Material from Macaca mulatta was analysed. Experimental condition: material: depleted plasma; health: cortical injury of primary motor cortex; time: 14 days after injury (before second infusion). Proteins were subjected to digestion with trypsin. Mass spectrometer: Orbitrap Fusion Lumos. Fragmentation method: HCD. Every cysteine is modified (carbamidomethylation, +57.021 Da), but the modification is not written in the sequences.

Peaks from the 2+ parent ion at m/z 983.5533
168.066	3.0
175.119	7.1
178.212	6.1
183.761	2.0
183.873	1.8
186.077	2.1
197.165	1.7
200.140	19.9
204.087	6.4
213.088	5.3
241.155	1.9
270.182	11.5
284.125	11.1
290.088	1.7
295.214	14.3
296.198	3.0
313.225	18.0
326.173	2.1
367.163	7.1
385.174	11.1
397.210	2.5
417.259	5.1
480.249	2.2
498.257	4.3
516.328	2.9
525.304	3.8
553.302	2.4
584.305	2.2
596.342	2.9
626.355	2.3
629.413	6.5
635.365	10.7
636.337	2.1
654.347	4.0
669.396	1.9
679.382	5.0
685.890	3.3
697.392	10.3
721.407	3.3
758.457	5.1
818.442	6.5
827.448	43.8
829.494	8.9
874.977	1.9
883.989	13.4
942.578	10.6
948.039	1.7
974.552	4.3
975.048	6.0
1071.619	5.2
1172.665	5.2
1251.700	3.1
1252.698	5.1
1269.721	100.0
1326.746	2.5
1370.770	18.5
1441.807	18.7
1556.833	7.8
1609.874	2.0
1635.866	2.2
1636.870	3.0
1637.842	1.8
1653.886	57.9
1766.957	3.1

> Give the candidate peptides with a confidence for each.
1) AKLPDATPTELAELVNKR: firm, 99%

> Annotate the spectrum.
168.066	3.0 [?]
175.119	7.1 [y1]
178.212	6.1 [?]
183.761	2.0 [?]
183.873	1.8 [?]
186.077	2.1 [?]
197.165	1.7 [?]
200.140	19.9 [b2]
204.087	6.4 [?]
213.088	5.3 [int PD]
241.155	1.9 [?]
270.182	11.5 [?]
284.125	11.1 [int PDA]
290.088	1.7 [?]
295.214	14.3 [b3-H2O]
296.198	3.0 [b3-NH3]
313.225	18.0 [b3]
326.173	2.1 [int LPD]
367.163	7.1 [?]
385.174	11.1 [int PDAT]
397.210	2.5 [int LPDA]
417.259	5.1 [y3]
480.249	2.2 [?]
498.257	4.3 [?]
516.328	2.9 [y4]
525.304	3.8 [b5]
553.302	2.4 [?]
584.305	2.2 [?]
596.342	2.9 [b6]
626.355	2.3 [y11-H2O++]
629.413	6.5 [y5]
635.365	10.7 [y11++]
636.337	2.1 [?]
654.347	4.0 [?]
669.396	1.9 [a7]
679.382	5.0 [b7-H2O]
685.890	3.3 [y12++]
697.392	10.3 [b7]
721.407	3.3 [y13++]
758.457	5.1 [y6]
818.442	6.5 [y15-H2O++]
827.448	43.8 [y15++]
829.494	8.9 [y7]
874.977	1.9 [y16-H2O++]
883.989	13.4 [y16++]
942.578	10.6 [y8]
948.039	1.7 [y17++]
974.552	4.3 [parent-H2O++]
975.048	6.0 [parent-NH3++]
1071.619	5.2 [y9]
1172.665	5.2 [y10]
1251.700	3.1 [y11-H2O]
1252.698	5.1 [y11-NH3]
1269.721	100.0 [y11]
1326.746	2.5 [?]
1370.770	18.5 [y12]
1441.807	18.7 [y13]
1556.833	7.8 [y14]
1609.874	2.0 [?]
1635.866	2.2 [y15-H2O]
1636.870	3.0 [y15-NH3]
1637.842	1.8 [?]
1653.886	57.9 [y15]
1766.957	3.1 [y16]

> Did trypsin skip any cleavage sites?
Missed after K2 and K17; count 2.

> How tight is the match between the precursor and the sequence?
The computed m/z is 983.5520; the error is therefore +1.3 ppm.

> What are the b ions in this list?
b2, b3, b5, b6 and b7.

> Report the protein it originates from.
Vitamin D-binding protein (GC, F6WR51), residues 444 to 461.